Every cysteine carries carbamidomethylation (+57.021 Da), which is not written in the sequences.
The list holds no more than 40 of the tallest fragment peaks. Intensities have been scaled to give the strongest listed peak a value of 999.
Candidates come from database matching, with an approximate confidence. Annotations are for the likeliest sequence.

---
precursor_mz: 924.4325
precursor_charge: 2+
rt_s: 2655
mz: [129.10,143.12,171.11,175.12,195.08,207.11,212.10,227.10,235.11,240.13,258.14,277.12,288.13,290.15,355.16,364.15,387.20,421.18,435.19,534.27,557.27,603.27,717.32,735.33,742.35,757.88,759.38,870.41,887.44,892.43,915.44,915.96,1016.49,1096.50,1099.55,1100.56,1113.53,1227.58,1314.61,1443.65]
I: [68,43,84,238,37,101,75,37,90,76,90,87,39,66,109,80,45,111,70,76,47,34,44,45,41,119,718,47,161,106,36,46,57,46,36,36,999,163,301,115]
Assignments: a2+ = 143.12, b2+ = 171.11, y1+ = 175.12, int SF-CO = 207.11, int NP = 212.10, int PE = 227.10, int SF = 235.11, b3-H2O+ = 240.13, b3+ = 258.14, int FE = 277.12, y2+ = 290.15, int PEQ = 355.16, int SFE = 364.15, b4-H2O+ = 387.20, y3+ = 421.18, int ASFE = 435.19, y9++ = 557.27, b6-H2O+ = 603.27, b7-H2O+ = 717.32, b7+ = 735.33, y6-NH3+ = 742.35, y6+ = 759.38, y7-NH3+ = 870.41, y7+ = 887.44, p-H2O++ = 915.44, y8+ = 1016.49, y9-NH3+ = 1096.50, y9+ = 1113.53, y10+ = 1227.58, b12+ = 1314.61, y12+ = 1443.65
Shortlist:
  VASFESNPEQPQLMDR (99%)
Modifications: none; Formula: C78H122N22O28S; Backbone bonds with an ion: 12 of 15; Neutral mass: 1846.850 Da; Order taken from the database: V1-A2, E5-S6, P11-Q12

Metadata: Sample species: Moorella thermoacetica ATCC 39073. The study asks how sporulation temperature affects the structure and protein composition of Moorella thermoacetica spores. Spores were produced at the optimal (55 °C) or low-limit (45 °C) temperature, and total spore protein extracts were compared by label-free shotgun proteomics on three biological replicates per temperature. Recorded for this sample: strain: ATCC 39073; material: spores; treatment: sporulation at 55 °C; medium: meat liver agar; extract: total spore protein extract. Protease: trypsin. Mass spectrometer Exactive Plus, fragmentation HCD.